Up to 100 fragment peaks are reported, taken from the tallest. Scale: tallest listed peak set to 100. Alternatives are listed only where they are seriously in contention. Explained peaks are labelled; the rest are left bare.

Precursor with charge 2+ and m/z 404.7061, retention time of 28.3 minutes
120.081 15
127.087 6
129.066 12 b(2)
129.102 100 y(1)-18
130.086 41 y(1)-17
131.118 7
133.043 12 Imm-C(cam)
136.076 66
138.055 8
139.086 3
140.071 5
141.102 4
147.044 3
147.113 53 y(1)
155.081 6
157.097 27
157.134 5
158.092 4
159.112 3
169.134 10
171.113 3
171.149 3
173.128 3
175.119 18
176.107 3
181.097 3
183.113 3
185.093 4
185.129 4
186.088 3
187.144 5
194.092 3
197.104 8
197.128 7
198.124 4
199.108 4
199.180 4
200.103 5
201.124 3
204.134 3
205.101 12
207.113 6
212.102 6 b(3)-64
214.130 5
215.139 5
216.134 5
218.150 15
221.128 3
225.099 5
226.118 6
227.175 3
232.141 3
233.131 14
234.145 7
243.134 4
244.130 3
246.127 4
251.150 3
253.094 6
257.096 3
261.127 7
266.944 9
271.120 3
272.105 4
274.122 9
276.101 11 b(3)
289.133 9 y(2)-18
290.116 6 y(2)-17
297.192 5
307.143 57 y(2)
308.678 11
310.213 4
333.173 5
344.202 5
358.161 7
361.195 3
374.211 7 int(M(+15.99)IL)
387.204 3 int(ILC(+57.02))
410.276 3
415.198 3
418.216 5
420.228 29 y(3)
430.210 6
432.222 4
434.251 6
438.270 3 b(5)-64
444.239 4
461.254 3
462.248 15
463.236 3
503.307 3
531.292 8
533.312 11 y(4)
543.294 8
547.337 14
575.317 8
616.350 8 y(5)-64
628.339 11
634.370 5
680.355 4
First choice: GAM(+15.99)ILC(+57.02)K
Estimated confidence: almost certain
Modified residues: oxidation on M3 and carbamidomethylation on C6
Calculated mass: 807.3983 Da
Explained intensity: 40%
Bond coverage: 5 of 6
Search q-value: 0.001
Protein: Serine hydroxymethyltransferase (glyA, Q73JA7)
Protein's organism: Treponema denticola
Observed mass: 807.398 Da

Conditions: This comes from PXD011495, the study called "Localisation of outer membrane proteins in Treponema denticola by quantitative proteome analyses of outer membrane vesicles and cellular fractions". The biological source of the sample is Treponema denticola ATCC 35405. Sample conditions: strain: ATCC 35405. Proteolytic enzyme: trypsin. Measurements were performed with Q Exactive as the instrument.